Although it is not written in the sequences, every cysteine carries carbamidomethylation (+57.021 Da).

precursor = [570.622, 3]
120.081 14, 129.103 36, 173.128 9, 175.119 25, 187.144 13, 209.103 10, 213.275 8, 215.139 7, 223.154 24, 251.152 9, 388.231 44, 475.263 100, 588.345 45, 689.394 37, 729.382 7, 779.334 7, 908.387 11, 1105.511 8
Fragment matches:
ion	m/z
y1 +R	175.119
y4 +GGV	388.231
y5 +S	475.263
y6 +I	588.345
y7 +T	689.394
b6	779.334
b7 +E	908.387
int LT-CO	187.144
int LT	215.139
immonium F	120.081
Sequence: MKFEQDELTISGGVR (confident, 98%)
Modifications: none; Chemical formula: C73H120N20O25S; Theoretical neutral mass: 1708.8454 Da; Explained intensity: 73%; Neutral mass: 1708.844 Da

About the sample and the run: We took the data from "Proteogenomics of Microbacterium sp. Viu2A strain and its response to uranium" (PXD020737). The specimen is from Microbacterium sp. Sample details: strain: Viu2A. Proteins were proteolysed with trypsin. The instrument in this experiment was Q Exactive HF.